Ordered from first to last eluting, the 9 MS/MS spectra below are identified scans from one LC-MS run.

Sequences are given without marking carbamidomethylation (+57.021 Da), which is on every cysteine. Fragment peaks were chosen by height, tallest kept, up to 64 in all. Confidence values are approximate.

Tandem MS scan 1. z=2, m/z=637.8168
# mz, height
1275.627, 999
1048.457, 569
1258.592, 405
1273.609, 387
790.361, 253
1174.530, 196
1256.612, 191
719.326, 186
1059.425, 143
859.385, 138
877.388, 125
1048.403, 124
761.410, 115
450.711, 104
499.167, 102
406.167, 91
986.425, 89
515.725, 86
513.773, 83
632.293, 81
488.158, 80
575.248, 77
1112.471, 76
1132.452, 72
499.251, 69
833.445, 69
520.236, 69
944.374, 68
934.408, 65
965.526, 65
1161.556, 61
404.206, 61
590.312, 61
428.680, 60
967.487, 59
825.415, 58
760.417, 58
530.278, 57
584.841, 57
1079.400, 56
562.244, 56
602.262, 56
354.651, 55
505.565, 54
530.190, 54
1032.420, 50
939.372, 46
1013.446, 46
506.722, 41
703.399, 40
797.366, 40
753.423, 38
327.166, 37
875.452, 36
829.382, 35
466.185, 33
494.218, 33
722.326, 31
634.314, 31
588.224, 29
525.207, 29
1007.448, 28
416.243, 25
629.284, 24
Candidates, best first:
- IINGSASEADAAR: 99%
Precursor mass error: -5.6 ppm
Share of listed intensity explained: 22%
Ions assigned: 1048.457 -> y11, 790.361 -> y8, 719.326 -> y7, 859.385 -> y9-H2O, 877.388 -> y9, 515.725 -> y11-H2O^2, 632.293 -> y6, 934.408 -> y10

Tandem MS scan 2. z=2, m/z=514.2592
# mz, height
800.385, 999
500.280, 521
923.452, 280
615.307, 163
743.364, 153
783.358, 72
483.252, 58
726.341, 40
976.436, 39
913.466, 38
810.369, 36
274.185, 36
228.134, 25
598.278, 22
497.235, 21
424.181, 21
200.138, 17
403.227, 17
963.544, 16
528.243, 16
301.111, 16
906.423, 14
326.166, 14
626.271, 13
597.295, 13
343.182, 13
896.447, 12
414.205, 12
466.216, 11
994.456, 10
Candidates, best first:
- NLGQDPEVR: 99%
Precursor mass error: -5.4 ppm
Share of listed intensity explained: 82%
Ions assigned: 800.385 -> y7, 500.280 -> y4, 615.307 -> y5, 743.364 -> y6, 783.358 -> y7-NH3, 483.252 -> y4-NH3, 726.341 -> y6-NH3, 913.466 -> y8, 274.185 -> y2, 228.134 -> b2, 598.278 -> y5-NH3, 200.138 -> a2, 403.227 -> y3, 528.243 -> b5, 301.111 -> int(GQD), 597.295 -> y5-H2O, 896.447 -> y8-NH3

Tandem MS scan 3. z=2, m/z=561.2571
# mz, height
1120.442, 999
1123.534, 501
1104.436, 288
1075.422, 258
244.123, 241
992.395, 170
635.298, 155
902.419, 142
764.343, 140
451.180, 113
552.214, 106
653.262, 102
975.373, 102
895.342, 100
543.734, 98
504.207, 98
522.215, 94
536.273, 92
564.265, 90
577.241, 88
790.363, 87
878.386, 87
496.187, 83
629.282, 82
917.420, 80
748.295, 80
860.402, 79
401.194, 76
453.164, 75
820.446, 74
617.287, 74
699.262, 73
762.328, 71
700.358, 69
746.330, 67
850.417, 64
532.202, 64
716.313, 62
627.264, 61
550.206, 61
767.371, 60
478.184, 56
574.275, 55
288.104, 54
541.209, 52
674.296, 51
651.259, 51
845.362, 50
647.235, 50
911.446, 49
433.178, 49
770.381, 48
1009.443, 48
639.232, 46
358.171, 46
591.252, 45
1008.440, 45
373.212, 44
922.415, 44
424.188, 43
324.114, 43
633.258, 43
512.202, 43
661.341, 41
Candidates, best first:
- ITDAYAENPQ: 85%
Precursor mass error: -3.6 ppm
Share of listed intensity explained: 11%
Ions assigned: 635.298 -> b6, 764.343 -> b7, 536.273 -> a5, 564.265 -> b5, 878.386 -> b8, 617.287 -> b6-H2O, 746.330 -> b7-H2O, 358.171 -> y3

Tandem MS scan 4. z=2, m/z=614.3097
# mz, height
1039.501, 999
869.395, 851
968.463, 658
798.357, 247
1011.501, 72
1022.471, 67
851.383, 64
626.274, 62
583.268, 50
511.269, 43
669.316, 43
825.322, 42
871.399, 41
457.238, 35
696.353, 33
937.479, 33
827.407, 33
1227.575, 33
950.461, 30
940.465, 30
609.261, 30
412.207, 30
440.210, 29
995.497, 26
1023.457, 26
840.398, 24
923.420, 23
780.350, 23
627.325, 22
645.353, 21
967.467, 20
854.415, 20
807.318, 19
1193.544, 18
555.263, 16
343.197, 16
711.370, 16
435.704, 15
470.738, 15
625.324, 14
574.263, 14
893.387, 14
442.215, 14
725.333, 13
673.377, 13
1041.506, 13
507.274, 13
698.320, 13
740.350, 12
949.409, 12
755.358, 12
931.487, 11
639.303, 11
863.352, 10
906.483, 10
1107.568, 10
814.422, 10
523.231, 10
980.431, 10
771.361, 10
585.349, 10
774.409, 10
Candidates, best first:
- KDVNPDEAVAIG: 99%
Precursor mass error: -7.7 ppm
Share of listed intensity explained: 78%
Ions assigned: 1039.501 -> b10, 869.395 -> b8, 968.463 -> b9, 798.357 -> b7, 1011.501 -> a10, 1022.471 -> b10-NH3, 851.383 -> b8-H2O, 583.268 -> int(PDEAVA), 669.316 -> b6, 457.238 -> b4, 950.461 -> b9-H2O, 940.465 -> a9, 440.210 -> b4-NH3, 780.350 -> b7-H2O, 967.467 -> y10-NH3, 343.197 -> b3

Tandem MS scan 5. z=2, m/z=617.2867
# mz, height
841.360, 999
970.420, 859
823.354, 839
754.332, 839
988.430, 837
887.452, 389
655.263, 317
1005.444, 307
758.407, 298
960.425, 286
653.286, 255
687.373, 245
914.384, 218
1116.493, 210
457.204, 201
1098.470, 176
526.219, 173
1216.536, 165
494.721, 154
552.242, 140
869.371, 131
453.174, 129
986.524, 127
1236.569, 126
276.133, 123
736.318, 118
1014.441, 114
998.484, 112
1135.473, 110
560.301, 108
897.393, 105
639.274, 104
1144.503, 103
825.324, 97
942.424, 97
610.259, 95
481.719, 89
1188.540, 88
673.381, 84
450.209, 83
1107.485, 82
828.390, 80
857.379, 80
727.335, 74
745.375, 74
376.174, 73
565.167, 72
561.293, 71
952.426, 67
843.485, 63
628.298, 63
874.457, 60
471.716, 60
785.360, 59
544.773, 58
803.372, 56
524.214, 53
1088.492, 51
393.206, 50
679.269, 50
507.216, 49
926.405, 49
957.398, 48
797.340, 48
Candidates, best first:
- TTGEHEVSFQV: 99%
Precursor mass error: -6.9 ppm
Share of listed intensity explained: 52%
Ions assigned: 841.360 -> b8, 970.420 -> b9-H2O, 823.354 -> b8-H2O, 754.332 -> b7, 988.430 -> b9, 655.263 -> b6, 1116.493 -> b10, 1098.470 -> b10-H2O, 526.219 -> b5, 494.721 -> b9^2, 276.133 -> int(FQ), 736.318 -> b7-H2O, 1014.441 -> y9-NH3, 828.390 -> y7-NH3, 561.293 -> y5-H2O, 1088.492 -> a10, 393.206 -> y3

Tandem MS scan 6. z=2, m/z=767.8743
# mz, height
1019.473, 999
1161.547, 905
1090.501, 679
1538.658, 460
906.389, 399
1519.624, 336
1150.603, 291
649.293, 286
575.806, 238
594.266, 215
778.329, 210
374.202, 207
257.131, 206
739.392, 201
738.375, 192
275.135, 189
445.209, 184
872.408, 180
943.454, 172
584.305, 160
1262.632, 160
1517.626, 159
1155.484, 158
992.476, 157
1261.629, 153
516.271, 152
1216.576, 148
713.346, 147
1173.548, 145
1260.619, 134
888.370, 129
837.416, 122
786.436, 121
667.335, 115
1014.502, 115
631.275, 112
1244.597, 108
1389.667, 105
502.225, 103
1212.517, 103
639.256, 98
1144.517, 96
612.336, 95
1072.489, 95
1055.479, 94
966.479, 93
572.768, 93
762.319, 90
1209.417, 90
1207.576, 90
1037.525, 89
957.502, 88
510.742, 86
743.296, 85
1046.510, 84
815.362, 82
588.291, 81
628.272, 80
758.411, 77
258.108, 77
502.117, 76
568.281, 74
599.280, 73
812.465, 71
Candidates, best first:
- FASGSQAEQLAAVQQ: 99%
Precursor mass error: -5.4 ppm
Share of listed intensity explained: 45%
Ions assigned: 1019.473 -> b10, 1161.547 -> b12, 1090.501 -> b11, 906.389 -> b9, 649.293 -> b7, 778.329 -> b8, 374.202 -> y3, 275.135 -> y2, 1262.632 -> b13 iso2, 1261.629 -> b13 iso1, 516.271 -> y5, 1260.619 -> b13, 888.370 -> b9-H2O, 631.275 -> b7-H2O, 1144.517 -> b12-NH3, 612.336 -> y6-NH3, 1072.489 -> b11-H2O, 957.502 -> y9, 258.108 -> y2-NH3

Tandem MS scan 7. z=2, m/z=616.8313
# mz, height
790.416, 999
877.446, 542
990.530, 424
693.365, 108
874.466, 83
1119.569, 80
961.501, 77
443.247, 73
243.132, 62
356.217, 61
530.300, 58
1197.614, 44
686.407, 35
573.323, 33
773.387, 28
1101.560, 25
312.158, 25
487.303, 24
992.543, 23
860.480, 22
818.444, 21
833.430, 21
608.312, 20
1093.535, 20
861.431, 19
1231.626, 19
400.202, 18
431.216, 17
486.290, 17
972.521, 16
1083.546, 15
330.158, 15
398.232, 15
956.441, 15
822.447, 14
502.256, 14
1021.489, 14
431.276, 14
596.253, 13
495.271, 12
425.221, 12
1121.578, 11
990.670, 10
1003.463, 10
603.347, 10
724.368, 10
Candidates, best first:
- IELSPYLQNR: 99%
Precursor mass error: -6.5 ppm
Share of listed intensity explained: 78%
Ions assigned: 790.416 -> y6, 877.446 -> y7, 990.530 -> y8, 693.365 -> y5, 1119.569 -> y9, 443.247 -> b4, 243.132 -> b2, 356.217 -> b3, 530.300 -> y4, 773.387 -> y6-NH3, 1101.560 -> y9-H2O, 608.312 -> p-NH3^2, 972.521 -> y8-H2O

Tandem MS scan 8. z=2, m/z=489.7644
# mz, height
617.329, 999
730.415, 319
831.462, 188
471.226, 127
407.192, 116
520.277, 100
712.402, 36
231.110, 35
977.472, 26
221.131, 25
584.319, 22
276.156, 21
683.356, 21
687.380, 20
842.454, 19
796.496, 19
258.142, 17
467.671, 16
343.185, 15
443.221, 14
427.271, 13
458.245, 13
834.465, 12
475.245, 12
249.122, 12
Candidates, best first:
- FTIPLMEK: 99%
Precursor mass error: -11.6 ppm
Share of listed intensity explained: 90%
Ions assigned: 617.329 -> y5, 730.415 -> y6, 831.462 -> y7, 471.226 -> int(PLME), 407.192 -> y3, 520.277 -> y4, 712.402 -> y6-H2O, 231.110 -> b2-H2O, 221.131 -> a2, 276.156 -> y2, 258.142 -> y2-H2O, 249.122 -> b2

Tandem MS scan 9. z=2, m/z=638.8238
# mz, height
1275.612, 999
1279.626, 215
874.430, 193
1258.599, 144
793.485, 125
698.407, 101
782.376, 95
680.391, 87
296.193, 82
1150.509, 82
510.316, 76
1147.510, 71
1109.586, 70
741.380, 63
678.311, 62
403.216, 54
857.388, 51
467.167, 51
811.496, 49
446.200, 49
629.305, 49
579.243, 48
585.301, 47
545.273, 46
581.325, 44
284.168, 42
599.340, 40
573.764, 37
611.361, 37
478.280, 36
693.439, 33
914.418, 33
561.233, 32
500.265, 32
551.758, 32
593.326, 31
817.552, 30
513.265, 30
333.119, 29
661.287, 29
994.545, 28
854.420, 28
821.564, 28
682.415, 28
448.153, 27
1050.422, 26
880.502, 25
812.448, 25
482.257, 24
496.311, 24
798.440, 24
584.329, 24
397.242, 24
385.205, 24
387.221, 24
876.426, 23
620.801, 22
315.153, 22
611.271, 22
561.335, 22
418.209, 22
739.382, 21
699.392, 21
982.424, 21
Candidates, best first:
- STLTPVVISNMD: 90%
Precursor mass error: -3.9 ppm
Share of listed intensity explained: 27%
Ions assigned: 874.430 -> y8, 793.485 -> b8-H2O, 698.407 -> b7, 680.391 -> b7-H2O, 678.311 -> y6, 403.216 -> b4, 811.496 -> b8, 579.243 -> y5, 581.325 -> b6-H2O, 599.340 -> b6, 561.233 -> y5-H2O, 500.265 -> b5, 333.119 -> int(SNM), 661.287 -> y6-NH3, 994.545 -> b10-H2O, 448.153 -> y4-H2O, 880.502 -> b9-H2O, 482.257 -> b5-H2O, 496.311 -> int(PVVIS), 397.242 -> int(TPVV), 385.205 -> b4-H2O

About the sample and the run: Protein digestion was performed with trypsin. Mass spectrometer used: timsTOF Pro.